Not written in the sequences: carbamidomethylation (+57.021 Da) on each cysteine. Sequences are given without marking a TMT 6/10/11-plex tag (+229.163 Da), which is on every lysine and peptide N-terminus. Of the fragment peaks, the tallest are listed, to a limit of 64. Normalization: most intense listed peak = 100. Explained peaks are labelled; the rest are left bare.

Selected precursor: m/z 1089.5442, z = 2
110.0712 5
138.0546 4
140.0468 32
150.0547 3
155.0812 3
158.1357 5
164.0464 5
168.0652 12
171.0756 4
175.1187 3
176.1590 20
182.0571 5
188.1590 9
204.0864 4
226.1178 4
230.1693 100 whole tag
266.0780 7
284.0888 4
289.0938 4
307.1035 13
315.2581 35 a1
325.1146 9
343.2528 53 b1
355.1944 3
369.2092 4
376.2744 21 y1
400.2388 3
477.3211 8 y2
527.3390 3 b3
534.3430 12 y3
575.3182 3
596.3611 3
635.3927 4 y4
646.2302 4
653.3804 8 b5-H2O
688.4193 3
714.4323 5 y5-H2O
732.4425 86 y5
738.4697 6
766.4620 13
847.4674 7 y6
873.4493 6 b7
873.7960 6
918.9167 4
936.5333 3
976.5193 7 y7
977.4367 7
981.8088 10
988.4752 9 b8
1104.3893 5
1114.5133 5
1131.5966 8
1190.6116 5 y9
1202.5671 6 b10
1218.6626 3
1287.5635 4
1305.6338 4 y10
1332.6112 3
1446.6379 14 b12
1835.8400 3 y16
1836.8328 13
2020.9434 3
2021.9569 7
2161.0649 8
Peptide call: LPSGSSDDVDEDPTGTK
Probability correct: 99%
Not ruled out: -
Modified residues: only the fixed ones | Monoisotopic mass: 2177.0741 Da | Share of listed intensity explained: 58% | Bond coverage: 11 of 16 | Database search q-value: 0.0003 | Organism: Nematostella vectensis | Precursor neutral mass: 2177.074 Da

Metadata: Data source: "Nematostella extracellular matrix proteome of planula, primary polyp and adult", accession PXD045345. Sample species: Nematostella vectensis. Sample conditions: material: decellularized mesoglea (extracellular matrix). Proteolytic enzyme: trypsin. Mass spectrometer: Q Exactive.